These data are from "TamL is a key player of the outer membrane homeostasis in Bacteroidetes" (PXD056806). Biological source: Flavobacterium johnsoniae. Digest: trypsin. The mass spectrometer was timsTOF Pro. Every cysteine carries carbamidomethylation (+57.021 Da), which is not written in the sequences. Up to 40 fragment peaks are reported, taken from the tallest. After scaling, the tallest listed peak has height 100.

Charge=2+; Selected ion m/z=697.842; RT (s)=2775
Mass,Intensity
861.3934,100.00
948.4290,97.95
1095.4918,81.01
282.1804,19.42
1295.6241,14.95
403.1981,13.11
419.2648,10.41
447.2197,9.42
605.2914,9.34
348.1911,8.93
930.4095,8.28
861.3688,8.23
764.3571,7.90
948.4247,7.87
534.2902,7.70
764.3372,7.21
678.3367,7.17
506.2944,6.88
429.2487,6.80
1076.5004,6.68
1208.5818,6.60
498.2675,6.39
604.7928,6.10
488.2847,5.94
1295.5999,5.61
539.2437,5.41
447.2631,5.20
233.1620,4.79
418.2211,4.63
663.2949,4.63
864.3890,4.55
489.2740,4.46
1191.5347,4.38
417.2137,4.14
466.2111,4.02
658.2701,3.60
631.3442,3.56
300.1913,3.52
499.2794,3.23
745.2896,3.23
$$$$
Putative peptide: VSIFSPTESGADGK - 0.99
Share of listed intensity explained: 77%
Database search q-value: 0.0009
Organism: Flavobacterium johnsoniae
Neutral mass: 1393.669 Da
Order not fixed by the main ion series: E8-S9, G10-D12, G13-K14
Fragment assignments:
861.39: y9
948.43: y10
1095.49: y11
282.18: b3-H2O
419.26: a4
447.22: y5
348.19: int. SIF
930.41: y10-H2O
534.29: b5
764.34: y8
506.29: a5
429.25: b4-H2O
1208.58: y12
604.79: y12^2
1295.60: y13
539.24: y11-H2O^2
447.26: b4
663.29: y7
1191.53: b12
631.34: b6
300.19: b3